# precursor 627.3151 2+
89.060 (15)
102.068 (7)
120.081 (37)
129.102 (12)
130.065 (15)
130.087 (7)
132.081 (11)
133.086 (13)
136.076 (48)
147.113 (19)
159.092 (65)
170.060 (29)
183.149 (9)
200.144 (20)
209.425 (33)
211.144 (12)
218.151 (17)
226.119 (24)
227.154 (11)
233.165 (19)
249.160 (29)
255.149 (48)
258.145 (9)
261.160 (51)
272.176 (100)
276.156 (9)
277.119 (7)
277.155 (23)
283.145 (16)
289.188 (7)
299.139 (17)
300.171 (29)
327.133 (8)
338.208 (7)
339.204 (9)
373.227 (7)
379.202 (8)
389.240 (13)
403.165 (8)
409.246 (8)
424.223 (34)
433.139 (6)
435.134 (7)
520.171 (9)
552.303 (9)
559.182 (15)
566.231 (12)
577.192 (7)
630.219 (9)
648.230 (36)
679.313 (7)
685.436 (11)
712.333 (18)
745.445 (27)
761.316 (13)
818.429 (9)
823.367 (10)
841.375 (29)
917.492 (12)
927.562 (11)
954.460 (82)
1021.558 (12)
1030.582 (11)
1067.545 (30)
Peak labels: 147.113 -> y1 +K | 276.156 -> y2 +E | 389.240 -> y3 +L | 552.303 -> y4 +Y | 712.333 -> y5 +C[Carbamidomethyl] | 841.375 -> y6 +E | 954.460 -> y7 +L | 1067.545 -> y8 +L | 300.171 -> b2 +WL | 129.102 -> y1-H2O | 130.087 -> y1-NH3 | 258.145 -> y2-H2O | 823.367 -> y6-H2O | 272.176 -> a2 | 403.165 -> int LEC[Carbamidomethyl] | 566.231 -> int LEC[Carbamidomethyl]Y | 136.076 -> Imm-Y | 159.092 -> Imm-W
Call: WLLEC[Carbamidomethyl]YLEK
Confidence in the match: 0.99
Formula: C59H88N12O16S
Explained intensity: 40%
Cleavages seen: 8 of 8
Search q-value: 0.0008
Protein match: Slr1395 protein (slr1395, P73187)
Protein positions: 46-54
Taxon: Synechocystis sp.

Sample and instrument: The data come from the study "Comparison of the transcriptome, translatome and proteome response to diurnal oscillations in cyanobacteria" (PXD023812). The analysed material came from Synechocystis sp. PCC 6803 substr. GT-I. Sample conditions: strain: PCC 6803 substrain GT-I; material: cells; medium: BG-11; setting: turbidostat photobioreactor, artificial day-night light regime, 7% CO2. Protease: trypsin. Instrument = Q Exactive HF; fragmentation = HCD.